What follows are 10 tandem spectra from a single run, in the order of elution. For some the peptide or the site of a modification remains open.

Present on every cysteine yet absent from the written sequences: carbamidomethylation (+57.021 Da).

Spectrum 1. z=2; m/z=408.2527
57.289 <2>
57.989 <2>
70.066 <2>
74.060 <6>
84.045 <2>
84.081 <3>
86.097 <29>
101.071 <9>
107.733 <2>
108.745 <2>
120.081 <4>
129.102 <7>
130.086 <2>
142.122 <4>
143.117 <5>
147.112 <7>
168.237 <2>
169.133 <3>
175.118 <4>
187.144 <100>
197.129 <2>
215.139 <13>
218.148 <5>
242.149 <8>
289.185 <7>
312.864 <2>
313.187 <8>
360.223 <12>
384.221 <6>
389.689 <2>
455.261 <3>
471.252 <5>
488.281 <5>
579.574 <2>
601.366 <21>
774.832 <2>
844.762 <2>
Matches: {"TILQAAAK": "99%"}
Peak identities:
57.289 <2> ?
57.989 <2> ?
70.066 <2> ?
74.060 <6> a1
84.045 <2> Q-NH3 immonium
84.081 <3> K-NH3 immonium
86.097 <29> L/I immonium
101.071 <9> Q immonium
107.733 <2> ?
108.745 <2> ?
120.081 <4> ?
129.102 <7> y1-H2O
130.086 <2> y1-NH3
142.122 <4> ?
143.117 <5> ?
147.112 <7> y1
168.237 <2> ?
169.133 <3> ?
175.118 <4> ?
187.144 <100> a2
197.129 <2> b2-H2O
215.139 <13> b2
218.148 <5> y2
242.149 <8> int. LQ
289.185 <7> y3
312.864 <2> ?
313.187 <8> int. LQA
360.223 <12> y4
384.221 <6> int. LQAA
389.689 <2> ?
455.261 <3> ?
471.252 <5> y5-NH3
488.281 <5> y5
579.574 <2> ?
601.366 <21> y6
774.832 <2> ?
844.762 <2> ?

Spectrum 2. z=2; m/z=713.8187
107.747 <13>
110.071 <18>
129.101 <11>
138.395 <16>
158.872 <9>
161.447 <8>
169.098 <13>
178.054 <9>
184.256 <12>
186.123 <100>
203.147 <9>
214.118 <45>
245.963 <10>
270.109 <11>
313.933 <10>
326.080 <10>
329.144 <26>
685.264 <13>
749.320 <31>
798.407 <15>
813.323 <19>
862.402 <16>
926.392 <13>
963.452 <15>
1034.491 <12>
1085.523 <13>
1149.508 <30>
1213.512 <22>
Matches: {"NVDATIQSM[Oxidation]EM[Oxidation]R": "90%"}
Peak identities:
107.747 <13> ?
110.071 <18> ?
129.101 <11> ?
138.395 <16> ?
158.872 <9> ?
161.447 <8> ?
169.098 <13> ?
178.054 <9> ?
184.256 <12> ?
186.123 <100> a2
203.147 <9> ?
214.118 <45> b2
245.963 <10> ?
270.109 <11> ?
313.933 <10> ?
326.080 <10> ?
329.144 <26> b3
685.264 <13> y5
749.320 <31> y6-CH4SO
798.407 <15> ?
813.323 <19> y6
862.402 <16> y7-CH4SO
926.392 <13> y7
963.452 <15> y8-CH4SO
1034.491 <12> y9-CH4SO
1085.523 <13> ?
1149.508 <30> ?
1213.512 <22> y10

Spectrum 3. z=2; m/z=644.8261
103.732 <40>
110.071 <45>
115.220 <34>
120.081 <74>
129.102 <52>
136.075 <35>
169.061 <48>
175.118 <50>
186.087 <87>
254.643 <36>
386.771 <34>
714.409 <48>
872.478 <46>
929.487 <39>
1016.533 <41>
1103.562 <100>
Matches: {"GQSSGDVQELIR": "90%"}
Peak identities:
103.732 <40> ?
110.071 <45> ?
115.220 <34> ?
120.081 <74> ?
129.102 <52> ?
136.075 <35> ?
169.061 <48> b2-NH3
175.118 <50> y1
186.087 <87> b2
254.643 <36> ?
386.771 <34> ?
714.409 <48> ?
872.478 <46> y7
929.487 <39> ?
1016.533 <41> y9
1103.562 <100> y10

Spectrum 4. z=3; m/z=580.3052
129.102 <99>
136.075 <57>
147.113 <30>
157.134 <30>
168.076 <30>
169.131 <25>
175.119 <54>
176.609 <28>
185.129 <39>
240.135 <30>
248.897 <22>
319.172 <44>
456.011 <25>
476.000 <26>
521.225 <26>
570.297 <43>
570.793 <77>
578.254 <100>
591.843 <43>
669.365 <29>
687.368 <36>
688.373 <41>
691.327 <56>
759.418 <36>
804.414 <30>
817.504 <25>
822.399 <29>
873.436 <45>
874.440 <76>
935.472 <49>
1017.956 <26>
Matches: {"LAGSSKDYIIIGSDSGR": "99%"}
Peak identities:
129.102 <99> ?
136.075 <57> Y immonium
147.113 <30> ?
157.134 <30> a2
168.076 <30> ?
169.131 <25> ?
175.119 <54> y1
176.609 <28> ?
185.129 <39> b2
240.135 <30> ?
248.897 <22> ?
319.172 <44> y3
456.011 <25> ?
476.000 <26> ?
521.225 <26> y5
570.297 <43> ?
570.793 <77> ?
578.254 <100> y6
591.843 <43> ?
669.365 <29> ?
687.368 <36> ?
688.373 <41> ?
691.327 <56> y7
759.418 <36> ?
804.414 <30> y8
817.504 <25> ?
822.399 <29> b8
873.436 <45> ?
874.440 <76> ?
935.472 <49> b9
1017.956 <26> ?

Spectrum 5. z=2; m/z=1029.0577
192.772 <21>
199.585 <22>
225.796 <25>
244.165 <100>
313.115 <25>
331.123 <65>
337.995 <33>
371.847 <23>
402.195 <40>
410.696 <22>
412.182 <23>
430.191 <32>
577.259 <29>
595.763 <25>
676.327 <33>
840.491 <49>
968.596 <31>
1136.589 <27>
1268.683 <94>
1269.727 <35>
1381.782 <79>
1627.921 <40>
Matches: {"ESNVFVIGQDKPWISLPK": "90%"}
Peak identities:
192.772 <21> ?
199.585 <22> ?
225.796 <25> ?
244.165 <100> y2
313.115 <25> b3-H2O
331.123 <65> b3
337.995 <33> ?
371.847 <23> ?
402.195 <40> a4
410.696 <22> ?
412.182 <23> b4-H2O
430.191 <32> b4
577.259 <29> b5
595.763 <25> ?
676.327 <33> b6
840.491 <49> y7
968.596 <31> y8
1136.589 <27> ?
1268.683 <94> y11
1269.727 <35> ?
1381.782 <79> y12
1627.921 <40> y14

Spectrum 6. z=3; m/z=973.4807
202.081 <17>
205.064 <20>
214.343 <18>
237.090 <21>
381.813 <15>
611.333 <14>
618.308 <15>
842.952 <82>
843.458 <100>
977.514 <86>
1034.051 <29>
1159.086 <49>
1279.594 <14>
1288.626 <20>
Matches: {"NSAAEESYLPGDPVEVFRGEQQGLIGR": "60%", "something else": "40%"}
Peak identities:
202.081 <17> b2
205.064 <20> ?
214.343 <18> ?
237.090 <21> ?
381.813 <15> ?
611.333 <14> ?
618.308 <15> ?
842.952 <82> y15^2
843.458 <100> y15^2 iso1
977.514 <86> y18^2
1034.051 <29> y19^2
1159.086 <49> y21^2
1279.594 <14> ?
1288.626 <20> ?

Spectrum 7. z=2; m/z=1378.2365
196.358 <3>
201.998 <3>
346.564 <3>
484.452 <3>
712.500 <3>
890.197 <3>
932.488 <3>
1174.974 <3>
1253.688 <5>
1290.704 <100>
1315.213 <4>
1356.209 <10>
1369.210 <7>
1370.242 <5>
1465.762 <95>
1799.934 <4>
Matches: {"SVRPTTVQSPSLPDPNTLFTSLLER": "60%", "something else": "40%"}
Peak identities:
196.358 <3> ?
201.998 <3> ?
346.564 <3> ?
484.452 <3> ?
712.500 <3> ?
890.197 <3> ?
932.488 <3> ?
1174.974 <3> ?
1253.688 <5> b12
1290.704 <100> y11
1315.213 <4> ?
1356.209 <10> ?
1369.210 <7> prec-H2O^2
1370.242 <5> ?
1465.762 <95> b14
1799.934 <4> y16

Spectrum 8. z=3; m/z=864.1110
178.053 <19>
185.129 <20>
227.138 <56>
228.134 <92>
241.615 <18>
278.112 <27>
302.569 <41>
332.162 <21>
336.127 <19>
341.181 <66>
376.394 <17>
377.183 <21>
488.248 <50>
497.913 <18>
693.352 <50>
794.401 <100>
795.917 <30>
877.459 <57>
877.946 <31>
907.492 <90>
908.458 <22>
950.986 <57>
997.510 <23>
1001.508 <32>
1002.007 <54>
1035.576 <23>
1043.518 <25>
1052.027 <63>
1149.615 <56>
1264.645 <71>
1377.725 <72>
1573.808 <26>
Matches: {"[Acetyl]-ALNFTTFYNVIDNKLTSTTQTR": "99%"}
Peak identities:
178.053 <19> ?
185.129 <20> ?
227.138 <56> b2
228.134 <92> int. LN
241.615 <18> ?
278.112 <27> int. YN
302.569 <41> ?
332.162 <21> ?
336.127 <19> ?
341.181 <66> b3
376.394 <17> ?
377.183 <21> int. YNV
488.248 <50> b4
497.913 <18> ?
693.352 <50> y6
794.401 <100> y7
795.917 <30> y14^2
877.459 <57> y15^2
877.946 <31> ?
907.492 <90> y8
908.458 <22> ?
950.986 <57> y16^2
997.510 <23> ?
1001.508 <32> y17^2
1002.007 <54> y17^2 iso1
1035.576 <23> y9
1043.518 <25> b18^2
1052.027 <63> y18^2
1149.615 <56> y10
1264.645 <71> y11
1377.725 <72> y12
1573.808 <26> y14-NH3

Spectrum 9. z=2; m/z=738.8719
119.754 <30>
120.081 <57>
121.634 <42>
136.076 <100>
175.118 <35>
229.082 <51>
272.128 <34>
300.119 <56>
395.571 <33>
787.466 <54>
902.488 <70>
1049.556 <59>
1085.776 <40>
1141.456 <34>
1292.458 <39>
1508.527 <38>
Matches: {"[Acetyl]-ADAQFDSALDLLR": "99%"}
Peak identities:
119.754 <30> ?
120.081 <57> F immonium
121.634 <42> ?
136.076 <100> ?
175.118 <35> y1
229.082 <51> b2
272.128 <34> a3
300.119 <56> b3
395.571 <33> ?
787.466 <54> y7
902.488 <70> y8
1049.556 <59> y9
1085.776 <40> ?
1141.456 <34> ?
1292.458 <39> ?
1508.527 <38> ?

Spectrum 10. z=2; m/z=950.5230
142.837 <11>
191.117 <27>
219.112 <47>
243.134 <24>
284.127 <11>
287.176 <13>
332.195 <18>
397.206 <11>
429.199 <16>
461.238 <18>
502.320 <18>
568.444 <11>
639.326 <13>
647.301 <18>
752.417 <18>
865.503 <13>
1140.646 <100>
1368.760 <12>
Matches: {"AFLEADLPGELIELLEK": "90%"}
Peak identities:
142.837 <11> ?
191.117 <27> a2
219.112 <47> b2
243.134 <24> int. LE
284.127 <11> ?
287.176 <13> ?
332.195 <18> b3
397.206 <11> int. ADLP
429.199 <16> int. LEAD
461.238 <18> b4
502.320 <18> y4
568.444 <11> ?
639.326 <13> ?
647.301 <18> b6
752.417 <18> ?
865.503 <13> ?
1140.646 <100> y10
1368.760 <12> y12

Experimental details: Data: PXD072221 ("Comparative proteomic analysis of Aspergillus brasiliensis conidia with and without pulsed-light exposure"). Taxonomy: Aspergillus brasiliensis CBS 101740. Recorded for this sample: strain: CBS 101740; material: conidia; treatment: untreated control; dose: 0 J/cm2. The peptides result from digestion with trypsin. The mass spectrometer used for acquisition was Q Exactive HF.